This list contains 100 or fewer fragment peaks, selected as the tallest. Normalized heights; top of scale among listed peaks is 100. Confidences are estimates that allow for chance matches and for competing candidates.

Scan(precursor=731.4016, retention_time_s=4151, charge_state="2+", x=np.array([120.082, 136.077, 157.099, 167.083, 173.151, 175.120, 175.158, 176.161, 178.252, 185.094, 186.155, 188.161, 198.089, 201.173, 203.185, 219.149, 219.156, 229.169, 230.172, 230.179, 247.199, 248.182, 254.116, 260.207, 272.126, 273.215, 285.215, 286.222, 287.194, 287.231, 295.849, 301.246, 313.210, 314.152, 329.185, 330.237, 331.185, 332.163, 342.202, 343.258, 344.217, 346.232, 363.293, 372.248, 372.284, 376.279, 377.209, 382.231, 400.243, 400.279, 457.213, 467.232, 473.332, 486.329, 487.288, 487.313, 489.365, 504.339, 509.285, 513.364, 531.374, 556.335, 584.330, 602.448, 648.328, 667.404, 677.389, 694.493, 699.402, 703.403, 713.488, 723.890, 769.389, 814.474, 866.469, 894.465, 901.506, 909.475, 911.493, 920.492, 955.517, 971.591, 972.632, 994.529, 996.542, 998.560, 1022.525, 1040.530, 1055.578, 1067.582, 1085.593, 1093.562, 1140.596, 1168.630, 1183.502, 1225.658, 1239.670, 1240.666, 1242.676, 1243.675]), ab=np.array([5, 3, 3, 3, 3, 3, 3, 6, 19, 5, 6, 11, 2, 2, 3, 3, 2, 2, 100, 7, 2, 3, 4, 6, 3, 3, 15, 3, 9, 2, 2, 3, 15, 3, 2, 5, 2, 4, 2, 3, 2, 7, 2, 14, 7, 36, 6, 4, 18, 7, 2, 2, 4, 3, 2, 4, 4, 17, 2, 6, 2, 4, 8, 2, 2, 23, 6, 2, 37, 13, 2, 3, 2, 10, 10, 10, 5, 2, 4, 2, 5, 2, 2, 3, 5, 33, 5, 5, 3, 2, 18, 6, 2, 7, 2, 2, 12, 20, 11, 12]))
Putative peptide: [+229.1629]-M[+15.9949]SPSFYQK[+229.1629]
Chance of being right: 99%
Also possible: nothing close
Mods: a TMT 6/10/11-plex tag on the N-terminus, oxidation on M1 and a TMT 6/10/11-plex tag on K8; Molecular formula: C61[13C]8H106N12[15N]2O18S; Calculated monoisotopic mass: 1460.7739 Da; Precursor error: +10.1 ppm; Intensity explained: 49%; Cleavages seen: 7 of 7; Species: Desulfitobacterium hafniense; Measured neutral mass: 1460.789 Da; Stretches of unproven order: none
Interpreted peaks: 230.172 is whole tag | 699.402 is precursor-CH4SO++ | 376.279 is y1 | 998.560 is y6 | 667.404 is y3 | 1085.593 is y7 | 400.243 is b2-CH4SO | 504.339 is y2 | 894.465 is b6-CH4SO | 814.474 is y4 | 584.330 is b4-CH4SO | 377.209 is b1 | 1022.525 is b7-CH4SO | 120.082 is imm(F) | 901.506 is y5 | 332.163 is internal-PSF | 254.116 is internal-SPS-H2O | 487.313 is y2-NH3 | 272.126 is internal-SPS | 314.152 is internal-PSF-H2O | 486.329 is y2-H2O | 136.077 is imm(Y) | 1067.582 is y7-H2O | 648.328 is b4

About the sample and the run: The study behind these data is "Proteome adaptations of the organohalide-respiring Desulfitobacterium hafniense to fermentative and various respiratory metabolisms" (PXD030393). The sample material stems from Desulfitobacterium hafniense DCB-2. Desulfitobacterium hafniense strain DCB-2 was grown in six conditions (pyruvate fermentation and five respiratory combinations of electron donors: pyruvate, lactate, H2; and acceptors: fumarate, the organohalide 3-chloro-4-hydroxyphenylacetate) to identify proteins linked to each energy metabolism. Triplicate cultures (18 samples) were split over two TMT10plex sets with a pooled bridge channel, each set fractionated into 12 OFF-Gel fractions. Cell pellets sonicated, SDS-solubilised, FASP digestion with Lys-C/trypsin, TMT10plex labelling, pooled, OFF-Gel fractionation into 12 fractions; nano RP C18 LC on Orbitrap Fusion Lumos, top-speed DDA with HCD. Sample conditions: strain: DCB-2; material: cells; extract: OFF-Gel peptide fraction; fraction: 12. Digestion protease: trypsin. Acquired on Orbitrap Fusion Lumos with HCD.